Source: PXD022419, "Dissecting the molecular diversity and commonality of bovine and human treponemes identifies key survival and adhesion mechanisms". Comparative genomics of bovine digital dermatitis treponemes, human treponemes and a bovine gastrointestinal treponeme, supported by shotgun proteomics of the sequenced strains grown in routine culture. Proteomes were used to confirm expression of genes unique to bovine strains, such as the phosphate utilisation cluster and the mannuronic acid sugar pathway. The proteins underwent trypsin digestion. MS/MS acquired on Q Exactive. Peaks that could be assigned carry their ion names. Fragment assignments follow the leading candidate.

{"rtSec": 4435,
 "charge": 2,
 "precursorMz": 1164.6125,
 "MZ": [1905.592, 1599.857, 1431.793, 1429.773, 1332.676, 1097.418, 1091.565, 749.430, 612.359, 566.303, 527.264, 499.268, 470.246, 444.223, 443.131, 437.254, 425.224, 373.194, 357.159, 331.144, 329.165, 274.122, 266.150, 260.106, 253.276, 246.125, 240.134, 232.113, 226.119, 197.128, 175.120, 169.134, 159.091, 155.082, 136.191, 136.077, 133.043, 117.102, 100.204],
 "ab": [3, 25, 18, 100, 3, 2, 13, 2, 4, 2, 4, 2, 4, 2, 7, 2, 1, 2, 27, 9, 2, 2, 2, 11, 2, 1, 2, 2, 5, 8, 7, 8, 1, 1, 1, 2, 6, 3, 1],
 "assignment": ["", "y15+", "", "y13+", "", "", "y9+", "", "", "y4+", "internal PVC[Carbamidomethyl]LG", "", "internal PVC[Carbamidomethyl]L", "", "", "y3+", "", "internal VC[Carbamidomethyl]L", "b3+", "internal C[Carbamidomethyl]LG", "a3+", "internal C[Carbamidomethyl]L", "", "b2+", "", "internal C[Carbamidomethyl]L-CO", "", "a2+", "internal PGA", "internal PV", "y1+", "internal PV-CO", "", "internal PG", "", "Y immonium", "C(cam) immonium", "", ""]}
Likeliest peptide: VC[Carbamidomethyl]PVC[Carbamidomethyl]LGLPGALPVISEEYVR (90%)
Chemical formula: C104H170N26O30S2
Theoretical neutral mass: 2327.2018 Da
Error: +3.7 ppm
Intensity explained: 81%
Protein: Aspartyl/glutamyl-tRNA(Asn/Gln) amidotransferase subunit B (gatB, A0A0B7GYJ2)
Protein positions: 44-64
Order taken from the database: V1-C2, V4-L6, G7-L8, P9-L12, P13-E17, Y19-V20